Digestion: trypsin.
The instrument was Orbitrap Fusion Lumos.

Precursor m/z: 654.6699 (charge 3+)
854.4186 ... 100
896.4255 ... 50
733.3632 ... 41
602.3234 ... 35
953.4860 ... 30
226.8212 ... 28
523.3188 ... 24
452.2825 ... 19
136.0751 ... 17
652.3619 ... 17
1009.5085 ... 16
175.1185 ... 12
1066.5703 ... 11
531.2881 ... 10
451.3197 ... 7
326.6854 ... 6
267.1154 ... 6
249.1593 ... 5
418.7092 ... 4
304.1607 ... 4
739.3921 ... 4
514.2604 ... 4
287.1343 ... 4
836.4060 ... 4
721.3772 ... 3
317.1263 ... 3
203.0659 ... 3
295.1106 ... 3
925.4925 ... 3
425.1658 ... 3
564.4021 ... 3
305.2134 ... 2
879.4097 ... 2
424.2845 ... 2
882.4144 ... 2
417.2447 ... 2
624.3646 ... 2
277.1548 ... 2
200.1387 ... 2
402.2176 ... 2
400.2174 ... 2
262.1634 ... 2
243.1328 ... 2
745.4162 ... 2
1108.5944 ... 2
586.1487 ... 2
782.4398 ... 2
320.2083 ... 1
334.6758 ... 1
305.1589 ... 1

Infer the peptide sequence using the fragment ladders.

For precursor m/z 654.6699 and charge 3+: neutral mass 1960.988 Da.

Here is the y series, read from the C-terminus and starting from water plus a proton (19.018):
y1 175.1185: +156.1007 = R
y2 304.1607: +129.0422 = E
y3 417.2447: +113.0840 = L/I
y4 531.2881: +114.0434 = N
y5 602.3234: +71.0353 = A
y6 733.3632: +131.0398 = M
y7 896.4255: +163.0623 = Y
y8 1009.5085: +113.0830 = L/I
From: last y ion; to: whole peptide (MH+); difference: 952.49 = a gap, left open

The b-ion series, read from the N-terminus, with a start of 1.007 (one proton):
b1 452.2825: +451.2752 = F with the terminal +304.21
b2 523.3188: +71.0363 = A
b3 652.3619: +129.0431 = E
b4 739.3921: +87.0302 = S
b5 854.4186: +115.0265 = D
b6 953.4860: +99.0674 = V
b7 1066.5703: +113.0843 = L/I

Sequence matched: (tmtpro)-FAESDVLYMANIER (theoretical mass 1960.989 Da). Note that the steps do not separate L from I.

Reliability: 99%
Explained peaks: 136.0751 immonium Y, 175.1185 y1, 203.0659 internal SD, 243.1328 internal IE, 249.1593 internal LY-28, 267.1154 internal YM-28, 277.1548 internal LY, 287.1343 y2-17, 295.1106 internal YM, 304.1607 y2, 305.2134 tag ion, 317.1263 internal MAN, 400.2174 y3-17, 417.2447 y3, 424.2845 a1, 452.2825 b1, 514.2604 y4-17, 523.3188 b2, 531.2881 y4, 602.3234 y5, 624.3646 a3, 652.3619 b3, 721.3772 b4-18, 733.3632 y6, 739.3921 b4, 836.4060 b5-18, 854.4186 b5, 896.4255 y7, 925.4925 a6, 953.4860 b6, 1009.5085 y8, 1066.5703 b7